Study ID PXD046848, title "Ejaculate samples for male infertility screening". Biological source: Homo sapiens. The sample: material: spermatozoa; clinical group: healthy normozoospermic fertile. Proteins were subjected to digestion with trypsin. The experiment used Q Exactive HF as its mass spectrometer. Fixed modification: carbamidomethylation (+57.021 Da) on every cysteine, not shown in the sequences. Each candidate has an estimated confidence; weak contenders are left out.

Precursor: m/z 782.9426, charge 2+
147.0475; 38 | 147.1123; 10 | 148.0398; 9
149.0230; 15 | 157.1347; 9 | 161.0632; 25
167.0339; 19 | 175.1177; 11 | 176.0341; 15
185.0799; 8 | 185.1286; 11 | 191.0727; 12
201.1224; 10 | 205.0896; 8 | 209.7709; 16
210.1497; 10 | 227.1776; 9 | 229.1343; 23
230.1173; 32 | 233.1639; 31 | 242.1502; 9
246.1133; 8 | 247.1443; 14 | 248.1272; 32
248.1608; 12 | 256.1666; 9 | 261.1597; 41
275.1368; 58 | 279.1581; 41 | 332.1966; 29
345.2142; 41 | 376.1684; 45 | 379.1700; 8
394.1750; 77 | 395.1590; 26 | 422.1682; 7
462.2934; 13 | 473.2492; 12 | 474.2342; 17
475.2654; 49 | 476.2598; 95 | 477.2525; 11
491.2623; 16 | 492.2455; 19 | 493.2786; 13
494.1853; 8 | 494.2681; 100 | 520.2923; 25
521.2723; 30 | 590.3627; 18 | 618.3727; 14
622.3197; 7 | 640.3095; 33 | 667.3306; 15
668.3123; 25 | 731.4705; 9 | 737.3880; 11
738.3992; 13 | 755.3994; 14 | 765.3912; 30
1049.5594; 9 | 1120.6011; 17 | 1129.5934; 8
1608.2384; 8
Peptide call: FLALACSALGVTITK
How sure: 90%
Formula: C71H121N17O20S
Calculated monoisotopic mass: 1563.8695 Da
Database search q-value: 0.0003
Measured neutral mass: 1563.871 Da
Residues the ladder does not order: F1-L2, C6-A8, G10-V11, T12-I13
Peak annotations: 147.1123 -> y1 | 233.1639 -> a2 | 248.1608 -> y2 | 261.1597 -> b2 | 332.1966 -> b3 | 462.2934 -> y4 | 618.3727 -> y6 | 731.4705 -> y7 | 1049.5594 -> y10 | 1120.6011 -> y11